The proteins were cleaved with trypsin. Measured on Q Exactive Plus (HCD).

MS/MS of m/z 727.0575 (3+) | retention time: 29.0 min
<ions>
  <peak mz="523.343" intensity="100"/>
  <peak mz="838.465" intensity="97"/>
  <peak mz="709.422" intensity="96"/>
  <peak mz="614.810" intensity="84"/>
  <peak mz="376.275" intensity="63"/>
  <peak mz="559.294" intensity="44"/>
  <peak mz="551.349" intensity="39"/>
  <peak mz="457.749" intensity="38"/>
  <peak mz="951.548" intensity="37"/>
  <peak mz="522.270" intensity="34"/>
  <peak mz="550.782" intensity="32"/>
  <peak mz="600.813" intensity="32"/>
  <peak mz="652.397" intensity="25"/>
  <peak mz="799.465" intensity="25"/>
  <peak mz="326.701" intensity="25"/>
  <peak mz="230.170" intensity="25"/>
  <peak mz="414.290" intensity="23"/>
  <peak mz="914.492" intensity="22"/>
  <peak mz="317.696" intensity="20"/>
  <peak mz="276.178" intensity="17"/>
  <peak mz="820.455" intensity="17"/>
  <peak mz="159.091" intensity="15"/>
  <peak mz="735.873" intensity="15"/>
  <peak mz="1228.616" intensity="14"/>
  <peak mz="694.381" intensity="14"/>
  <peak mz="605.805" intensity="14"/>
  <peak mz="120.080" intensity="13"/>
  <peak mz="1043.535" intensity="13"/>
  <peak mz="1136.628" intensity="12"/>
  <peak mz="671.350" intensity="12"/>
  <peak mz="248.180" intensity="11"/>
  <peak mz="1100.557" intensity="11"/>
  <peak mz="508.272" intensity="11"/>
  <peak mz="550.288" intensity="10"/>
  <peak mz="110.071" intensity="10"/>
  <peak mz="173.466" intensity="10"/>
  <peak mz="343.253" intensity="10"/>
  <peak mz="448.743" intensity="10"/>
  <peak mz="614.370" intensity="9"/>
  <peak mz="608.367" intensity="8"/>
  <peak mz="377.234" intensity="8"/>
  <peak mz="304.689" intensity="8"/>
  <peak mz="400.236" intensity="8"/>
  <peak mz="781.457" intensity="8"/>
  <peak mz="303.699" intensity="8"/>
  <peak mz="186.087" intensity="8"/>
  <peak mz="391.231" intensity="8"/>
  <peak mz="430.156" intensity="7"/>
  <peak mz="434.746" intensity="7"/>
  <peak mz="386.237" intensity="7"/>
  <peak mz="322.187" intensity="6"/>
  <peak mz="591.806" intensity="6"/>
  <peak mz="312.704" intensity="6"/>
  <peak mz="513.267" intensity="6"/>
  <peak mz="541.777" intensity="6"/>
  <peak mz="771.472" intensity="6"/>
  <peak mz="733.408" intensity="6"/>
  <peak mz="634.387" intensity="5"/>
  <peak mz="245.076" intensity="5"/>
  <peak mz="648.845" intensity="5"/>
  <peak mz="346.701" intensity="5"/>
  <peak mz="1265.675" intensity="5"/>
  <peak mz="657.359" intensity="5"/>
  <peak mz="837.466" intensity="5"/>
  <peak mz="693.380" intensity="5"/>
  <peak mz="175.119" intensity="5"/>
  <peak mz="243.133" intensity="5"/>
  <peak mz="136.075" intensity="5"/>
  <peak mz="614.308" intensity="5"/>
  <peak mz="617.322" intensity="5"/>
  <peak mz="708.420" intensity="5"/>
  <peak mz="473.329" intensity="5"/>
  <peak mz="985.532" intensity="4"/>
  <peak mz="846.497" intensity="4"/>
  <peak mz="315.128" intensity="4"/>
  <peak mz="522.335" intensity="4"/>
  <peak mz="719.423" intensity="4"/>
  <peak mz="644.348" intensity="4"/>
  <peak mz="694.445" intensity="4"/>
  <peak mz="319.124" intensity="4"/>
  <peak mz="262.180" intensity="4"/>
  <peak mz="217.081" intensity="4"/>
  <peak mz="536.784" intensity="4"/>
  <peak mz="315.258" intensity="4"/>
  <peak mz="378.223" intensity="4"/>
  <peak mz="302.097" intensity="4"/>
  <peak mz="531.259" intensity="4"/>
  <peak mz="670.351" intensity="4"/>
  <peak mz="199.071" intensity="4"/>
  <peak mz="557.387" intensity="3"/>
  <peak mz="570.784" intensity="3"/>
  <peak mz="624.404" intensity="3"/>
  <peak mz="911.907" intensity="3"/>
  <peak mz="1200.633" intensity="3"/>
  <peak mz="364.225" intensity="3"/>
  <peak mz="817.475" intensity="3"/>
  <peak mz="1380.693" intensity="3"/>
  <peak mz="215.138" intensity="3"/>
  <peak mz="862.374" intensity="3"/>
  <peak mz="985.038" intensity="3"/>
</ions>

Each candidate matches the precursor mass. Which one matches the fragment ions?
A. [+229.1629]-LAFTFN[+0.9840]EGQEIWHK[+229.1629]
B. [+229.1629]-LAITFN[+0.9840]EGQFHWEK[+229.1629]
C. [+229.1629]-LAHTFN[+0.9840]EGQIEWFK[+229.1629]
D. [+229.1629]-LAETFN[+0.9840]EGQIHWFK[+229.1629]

[+229.1629]-LAHTFN[+0.9840]EGQIEWFK[+229.1629], labeled C. Matched b and y ions: 3 for A, 3 for B, 26 for C and 8 for D.

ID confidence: 0.99
Explained peaks:
- 110.071: immonium H
- 120.080: immonium F
- 159.091: immonium W
- 186.087: int GQ
- 215.138: int IE-CO
- 217.081: int N[+0.9840]E-CO
- 230.170: cleaved tag
- 243.133: int IE
- 245.076: int N[+0.9840]E
- 276.178: b3^2+
- 302.097: int N[+0.9840]EG
- 315.128: int EGQ
- 315.258: a1
- 317.696: b4-H2O^2+
- 326.701: b4^2+
- 343.253: b1
- 346.701: y3-NH3^2+
- 376.275: y1
- 391.231: b5-H2O^2+
- 400.236: b5^2+
- 414.290: b2
- 430.156: int N[+0.9840]EGQ
- 448.743: b6-H2O^2+
- 457.749: b6^2+
- 513.267: b7-H2O^2+
- 522.270: b7^2+
- 523.343: y2
- 541.777: b8-H2O^2+
- 550.782: b8^2+
- 551.349: b3
- 605.805: b9-H2O^2+
- 614.810: b9^2+
- 624.404: a4
- 634.387: b4-H2O
- 652.397: b4
- 671.350: b10^2+
- 709.422: y3
- 735.873: b11^2+
- 771.472: a5
- 781.457: b5-H2O
- 799.465: b5
- 820.455: y4-H2O
- 838.465: y4
- 914.492: b6
- 951.548: y5
- 1043.535: b7
- 1100.557: b8
- 1136.628: y7
- 1228.616: b9
- 1265.675: y8
- 1380.693: y9